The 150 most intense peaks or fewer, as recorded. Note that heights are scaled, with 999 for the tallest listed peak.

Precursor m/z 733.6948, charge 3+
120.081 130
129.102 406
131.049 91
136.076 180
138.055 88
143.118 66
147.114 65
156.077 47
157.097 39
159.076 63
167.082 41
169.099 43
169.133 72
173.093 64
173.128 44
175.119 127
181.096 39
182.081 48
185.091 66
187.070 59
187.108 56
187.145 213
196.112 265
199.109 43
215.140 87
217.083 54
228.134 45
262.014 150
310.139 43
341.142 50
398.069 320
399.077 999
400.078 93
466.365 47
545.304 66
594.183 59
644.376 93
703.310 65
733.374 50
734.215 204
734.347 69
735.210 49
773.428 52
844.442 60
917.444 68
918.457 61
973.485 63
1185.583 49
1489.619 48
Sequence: TLAGPHPDQPPDEAEVQIER - 90%
Molecular formula: C94H147N27O34 | Theoretical neutral mass: 2198.0604 Da | Mass error: +1.0 ppm | Explained intensity: 17% | Cleavages seen: 9 of 19 | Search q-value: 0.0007 | Measured neutral mass: 2198.063 Da | Residues whose order the peaks leave open: T1-L2, A3-Q9, P11-D12, Q17-E19
Annotated peaks: 187.145 a2, 175.119 y1, 644.376 y5, 215.140 b2, 917.444 b9, 545.304 y4, 973.485 y8, 844.442 y7, 773.428 y6, 1185.583 y10

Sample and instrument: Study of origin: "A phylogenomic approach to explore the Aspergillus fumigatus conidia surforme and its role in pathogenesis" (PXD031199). Recorded for this sample: material: conidial surface peptides (trypsin shaving); medium: potato dextrose agar. Proteins were cut into peptides with trypsin. The mass spectrometer used for acquisition was Q Exactive HF.